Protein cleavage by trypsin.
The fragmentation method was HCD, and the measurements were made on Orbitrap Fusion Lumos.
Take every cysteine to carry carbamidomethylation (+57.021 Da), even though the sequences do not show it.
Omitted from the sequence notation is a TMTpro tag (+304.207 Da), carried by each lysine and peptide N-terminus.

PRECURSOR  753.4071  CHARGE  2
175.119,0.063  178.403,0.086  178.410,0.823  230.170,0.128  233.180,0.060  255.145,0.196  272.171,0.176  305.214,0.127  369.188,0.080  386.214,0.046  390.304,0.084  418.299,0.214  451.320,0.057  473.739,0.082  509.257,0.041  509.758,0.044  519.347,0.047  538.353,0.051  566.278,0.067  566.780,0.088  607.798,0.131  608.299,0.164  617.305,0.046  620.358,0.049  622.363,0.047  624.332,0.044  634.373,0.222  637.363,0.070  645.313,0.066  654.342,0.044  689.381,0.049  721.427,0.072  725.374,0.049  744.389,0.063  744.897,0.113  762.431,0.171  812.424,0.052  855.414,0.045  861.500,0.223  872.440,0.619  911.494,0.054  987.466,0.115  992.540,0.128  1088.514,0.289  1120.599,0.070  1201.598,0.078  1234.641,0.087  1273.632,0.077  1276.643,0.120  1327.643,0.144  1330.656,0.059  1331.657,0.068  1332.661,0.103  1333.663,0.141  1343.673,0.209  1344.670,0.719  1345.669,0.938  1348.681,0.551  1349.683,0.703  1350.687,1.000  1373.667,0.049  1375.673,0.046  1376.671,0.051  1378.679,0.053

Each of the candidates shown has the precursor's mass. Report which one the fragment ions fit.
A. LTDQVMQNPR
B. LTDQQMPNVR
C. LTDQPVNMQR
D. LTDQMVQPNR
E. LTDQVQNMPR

Answer A: LTDQVMQNPR. The matched b and y ions number 15 for A, 9 for B, 9 for C, 12 for D and 13 for E.

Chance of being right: 99%
Assigned peaks: y1 175.119 | y2 272.171 | y3 386.214 | y5 645.313 | y7 872.440 | y8 987.466 | y9 1088.514 | b1 418.299 | b2 519.347 | b3 634.373 | b4 762.431 | b5 861.500 | b6 992.540 | b7 1120.599 | b8 1234.641 | y2-NH3 255.145 | y3-NH3 369.188 | y7-NH3 855.414 | a1 390.304 | p-NH3^2+ 744.897 | tag ion 305.214